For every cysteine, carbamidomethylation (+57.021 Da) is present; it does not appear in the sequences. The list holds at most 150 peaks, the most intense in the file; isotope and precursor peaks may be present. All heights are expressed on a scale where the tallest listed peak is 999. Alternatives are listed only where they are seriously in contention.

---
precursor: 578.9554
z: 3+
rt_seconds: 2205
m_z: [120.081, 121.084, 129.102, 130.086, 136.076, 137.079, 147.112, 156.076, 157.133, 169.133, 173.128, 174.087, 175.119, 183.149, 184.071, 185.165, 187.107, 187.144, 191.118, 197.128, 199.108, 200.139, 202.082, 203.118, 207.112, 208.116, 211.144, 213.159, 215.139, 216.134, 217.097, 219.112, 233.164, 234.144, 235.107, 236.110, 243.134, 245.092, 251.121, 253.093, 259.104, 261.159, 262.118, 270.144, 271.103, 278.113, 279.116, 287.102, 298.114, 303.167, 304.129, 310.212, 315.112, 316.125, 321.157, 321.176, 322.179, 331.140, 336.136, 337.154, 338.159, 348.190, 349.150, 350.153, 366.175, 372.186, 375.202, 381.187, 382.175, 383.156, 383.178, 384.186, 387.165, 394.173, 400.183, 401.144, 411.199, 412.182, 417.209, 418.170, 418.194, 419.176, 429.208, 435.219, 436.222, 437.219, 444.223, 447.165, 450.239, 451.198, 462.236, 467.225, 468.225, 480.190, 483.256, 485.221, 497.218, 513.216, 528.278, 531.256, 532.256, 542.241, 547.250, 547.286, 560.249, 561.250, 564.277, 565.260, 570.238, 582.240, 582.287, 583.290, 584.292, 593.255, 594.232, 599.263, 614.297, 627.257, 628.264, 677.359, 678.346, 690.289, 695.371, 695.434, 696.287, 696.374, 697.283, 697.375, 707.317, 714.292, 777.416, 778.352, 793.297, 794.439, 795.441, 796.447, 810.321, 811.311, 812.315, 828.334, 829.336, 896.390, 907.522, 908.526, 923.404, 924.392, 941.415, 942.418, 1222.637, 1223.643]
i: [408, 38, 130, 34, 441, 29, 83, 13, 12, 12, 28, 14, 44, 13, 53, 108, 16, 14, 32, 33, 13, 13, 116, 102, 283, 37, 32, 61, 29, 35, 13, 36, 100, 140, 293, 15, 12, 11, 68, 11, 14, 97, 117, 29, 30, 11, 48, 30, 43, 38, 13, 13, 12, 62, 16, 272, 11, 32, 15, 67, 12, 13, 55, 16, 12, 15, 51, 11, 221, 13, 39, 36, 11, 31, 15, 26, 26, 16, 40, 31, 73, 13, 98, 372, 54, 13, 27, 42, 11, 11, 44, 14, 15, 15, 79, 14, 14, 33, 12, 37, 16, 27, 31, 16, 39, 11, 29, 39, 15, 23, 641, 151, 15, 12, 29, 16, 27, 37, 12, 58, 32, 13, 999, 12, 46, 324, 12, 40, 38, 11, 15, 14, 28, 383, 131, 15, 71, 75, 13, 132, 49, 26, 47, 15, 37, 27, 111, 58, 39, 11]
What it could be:
- YAFMGGSNLVIFNSSK - 99%
Share of listed intensity explained: 82%
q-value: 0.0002
Organism: Acetivibrio thermocellus
Peak annotations:
mz,ion
147.112,y(1)
234.144,y(2)
321.176,y(3)
435.219,y(4)
582.287,y(5)
695.371,y(6)
348.190,y(6) 2+
794.439,y(7)
907.522,y(8)
1222.637,y(12)
235.107,b(2)
382.175,b(3)
513.216,b(4)
570.238,b(5)
627.257,b(6)
714.292,b(7)
828.334,b(8)
941.415,b(9)
129.102,y(1)-H2O
130.086,y(1)-NH3
216.134,y(2)-H2O
303.167,y(3)-H2O
417.209,y(4)-H2O
418.194,y(4)-NH3
564.277,y(5)-H2O
565.260,y(5)-NH3
677.359,y(6)-H2O
678.346,y(6)-NH3
777.416,y(7)-NH3
217.097,b(2)-H2O
810.321,b(8)-H2O
811.311,b(8)-NH3
923.404,b(9)-H2O
924.392,b(9)-NH3
207.112,a(2)
485.221,a(4)
542.241,a(5)
599.263,a(6)
174.087,internal-SN-CO
184.071,internal-SN-H2O
185.165,internal-LV-CO
191.118,internal-AF-CO
202.082,internal-SN
213.159,internal-LV
219.112,internal-AF
233.164,internal-IF-CO
251.121,internal-FM-CO
259.104,internal-GSN
261.159,internal-IF
262.118,internal-FN
279.116,internal-FM
316.125,internal-GGSN
331.140,internal-FNS-H2O
336.136,internal-FMG
349.150,internal-FNS
350.153,internal-AFM
372.186,internal-GSNL
375.202,internal-IFN
462.236,internal-IFNS
120.081,imm F
136.076,imm Y
121.084,imm F iso1
137.079,imm Y iso1
208.116,a(2) iso1
236.110,b(2) iso1
322.179,y(3) iso1
383.178,b(3) iso1
436.222,y(4) iso1
583.290,y(5) iso1
584.292,y(5) iso2
628.264,b(6) iso1
696.374,y(6) iso1
697.375,y(6) iso2
795.441,y(7) iso1
796.447,y(7) iso2
812.315,b(8)-NH3 iso1
829.336,b(8) iso1
908.526,y(8) iso1
942.418,b(9) iso1
1223.643,y(12) iso1

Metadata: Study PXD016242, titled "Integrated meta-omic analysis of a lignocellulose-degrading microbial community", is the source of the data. The sample: organism: SEM1b microbial consortium (Ruminiclostridium thermocellum, Coprothermobacter proteolyticus, Methanothermobacter thermautotrophicus and others); material: cells from culture; medium: spruce cellulose medium; time: 18 h. Peptides were produced with trypsin as the protease. MS/MS on Q Exactive, fragmentation by HCD.